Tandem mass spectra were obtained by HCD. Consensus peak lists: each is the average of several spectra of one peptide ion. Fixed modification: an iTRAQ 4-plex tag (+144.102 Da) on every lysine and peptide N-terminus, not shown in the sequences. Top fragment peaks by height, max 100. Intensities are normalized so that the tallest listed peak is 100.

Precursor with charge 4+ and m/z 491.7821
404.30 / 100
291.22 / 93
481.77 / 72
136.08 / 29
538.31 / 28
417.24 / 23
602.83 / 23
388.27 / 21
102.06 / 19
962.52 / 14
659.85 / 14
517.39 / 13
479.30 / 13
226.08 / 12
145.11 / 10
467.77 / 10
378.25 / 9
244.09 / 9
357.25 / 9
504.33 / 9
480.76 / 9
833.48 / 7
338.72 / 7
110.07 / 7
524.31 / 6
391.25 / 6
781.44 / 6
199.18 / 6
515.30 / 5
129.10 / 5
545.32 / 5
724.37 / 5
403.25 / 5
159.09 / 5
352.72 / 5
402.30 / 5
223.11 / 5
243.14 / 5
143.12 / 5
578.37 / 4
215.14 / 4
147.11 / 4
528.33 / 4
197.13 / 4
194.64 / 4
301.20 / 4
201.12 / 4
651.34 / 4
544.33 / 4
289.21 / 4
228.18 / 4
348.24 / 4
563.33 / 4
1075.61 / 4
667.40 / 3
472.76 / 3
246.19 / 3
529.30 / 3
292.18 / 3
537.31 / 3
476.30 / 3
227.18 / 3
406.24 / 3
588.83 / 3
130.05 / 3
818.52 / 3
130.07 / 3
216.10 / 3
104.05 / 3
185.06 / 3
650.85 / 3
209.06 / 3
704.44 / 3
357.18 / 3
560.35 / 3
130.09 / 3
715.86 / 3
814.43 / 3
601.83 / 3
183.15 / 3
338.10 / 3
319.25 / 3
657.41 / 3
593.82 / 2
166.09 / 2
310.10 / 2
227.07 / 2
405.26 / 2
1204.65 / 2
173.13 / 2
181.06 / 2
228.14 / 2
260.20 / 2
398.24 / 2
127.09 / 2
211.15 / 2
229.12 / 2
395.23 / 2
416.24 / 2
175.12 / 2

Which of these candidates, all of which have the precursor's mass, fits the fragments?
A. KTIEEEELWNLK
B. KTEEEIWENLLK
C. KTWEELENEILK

Answer: C, KTWEELENEILK. The b and y ions that match come to 8 for A, 6 for B and 15 for C.

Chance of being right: 0.99
Peak labels:
- 102.06: imm E
- 145.11: whole tag
- 159.09: imm W
- 199.18: internal IL-28
- 215.14: internal EL-28
- 216.10: internal EN-28
- 226.08: internal EN-18
- 227.18: internal IL
- 243.14: internal EL
- 244.09: internal EN
- 291.22: y1
- 352.72: b3(2+)
- 357.18: internal LEN
- 404.30: y2
- 417.24: b4(2+)
- 472.76: b5-18(2+)
- 481.77: b5(2+)
- 517.39: y3
- 529.30: b6-18(2+)
- 538.31: b6(2+)
- 593.82: b7-18(2+)
- 602.83: b7(2+)
- 650.85: b8-18(2+)
- 651.34: b8-17(2+)
- 659.85: b8(2+)
- 704.44: b3
- 715.86: b9-17(2+)
- 724.37: b9(2+)
- 833.48: b4
- 962.52: b5
- 1075.61: b6
- 1204.65: b7